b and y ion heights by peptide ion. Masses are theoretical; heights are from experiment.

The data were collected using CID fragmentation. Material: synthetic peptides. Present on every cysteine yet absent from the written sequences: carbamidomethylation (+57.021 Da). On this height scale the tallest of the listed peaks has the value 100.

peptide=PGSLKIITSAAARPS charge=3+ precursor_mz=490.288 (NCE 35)
155.081 (3.0) <b2>
203.103 (19.0) <y2>
215.624 (4.0) <y4^2>
242.114 (7.0) <b3>
251.143 (5.0) <y5^2>
286.661 (6.0) <y6^2>
298.692 (15.0) <b6^2>
330.177 (8.0) <y7^2>
355.198 (21.0) <b4>
359.204 (12.0) <y3>
380.701 (27.0) <y8^2>
405.758 (14.0) <b8^2>
430.241 (60.0) <y4>
437.243 (46.0) <y9^2>
449.274 (16.0) <b9^2>
483.293 (5.0) <b5>
501.278 (100.0) <y5>
520.311 (21.0) <b11^2>
555.830 (4.0) <b12^2>
557.833 (7.0) <y11^2>
572.315 (49.0) <y6>
596.377 (15.0) <b6>
614.375 (11.0) <y12^2>
633.880 (29.0) <b13^2>
657.891 (10.0) <y13^2>
659.347 (41.0) <y7>
682.406 (43.0) <b14^2>
686.401 (46.0) <y14^2>
709.461 (13.0) <b7>
760.395 (42.0) <y8>
810.508 (12.0) <b8>
873.479 (10.0) <y9>
897.540 (4.0) <b9>
968.578 (2.0) <b10>
986.563 (2.0) <y10>

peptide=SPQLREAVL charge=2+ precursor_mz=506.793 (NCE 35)
185.092 (2.0) <b2>
231.170 (8.0) <y2>
291.672 (2.0) <b5^2>
313.151 (1.0) <b3>
350.721 (1.0) <y6^2>
356.193 (1.0) <b6^2>
391.711 (17.0) <b7^2>
414.751 (7.0) <y7^2>
426.235 (4.0) <b4>
431.250 (2.0) <y4>
441.246 (100.0) <b8^2>
463.277 (7.0) <y8^2>
582.336 (10.0) <b5>
587.351 (7.0) <y5>
700.435 (7.0) <y6>
711.378 (4.0) <b6>
782.416 (25.0) <b7>
828.494 (5.0) <y7>
881.484 (23.0) <b8>

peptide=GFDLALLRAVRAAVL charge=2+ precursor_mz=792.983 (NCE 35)
320.124 (3.0) <b3>
433.208 (2.0) <b4>
484.822 (3.0) <y9^2>
504.245 (3.0) <b5>
529.346 (3.0) <y5>
541.364 (1.0) <y10^2>
576.882 (11.0) <y11^2>
606.864 (9.0) <b11^2>
617.329 (3.0) <b6>
628.414 (4.0) <y6>
633.424 (100.0) <y12^2>
642.383 (5.0) <b12^2>
677.901 (12.0) <b13^2>
690.938 (5.0) <y13^2>
699.451 (10.0) <y7>
727.436 (24.0) <b14^2>
730.413 (3.0) <b7>
764.472 (21.0) <y14^2>
855.552 (1.0) <y8>
886.515 (3.0) <b8>
957.552 (3.0) <b9>
968.636 (2.0) <y9>
1056.620 (4.0) <b10>
1081.720 (1.0) <y10>

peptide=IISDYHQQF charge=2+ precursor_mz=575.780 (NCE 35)
166.086 (2.0) <y1>
227.175 (17.0) <b2>
294.145 (1.0) <y2>
314.207 (3.0) <b3>
422.203 (2.0) <y3>
429.234 (5.0) <b4>
462.696 (4.0) <y7^2>
493.241 (23.0) <b8^2>
519.238 (7.0) <y8^2>
559.262 (14.0) <y4>
592.298 (1.0) <b5>
722.326 (13.0) <y5>
729.357 (5.0) <b6>
837.353 (8.0) <y6>
857.415 (3.0) <b7>
924.385 (100.0) <y7>
985.474 (7.0) <b8>
1037.469 (2.0) <y8>

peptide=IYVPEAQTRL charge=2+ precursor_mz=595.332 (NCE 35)
277.155 (47.0) <b2>
376.223 (30.0) <b3>
389.251 (2.0) <y3>
407.725 (22.0) <y7^2>
457.259 (27.0) <y8^2>
517.309 (2.0) <y4>
529.785 (14.0) <b9^2>
588.346 (2.0) <y5>
673.356 (1.0) <b6>
717.389 (2.0) <y6>
814.442 (100.0) <y7>
913.510 (17.0) <y8>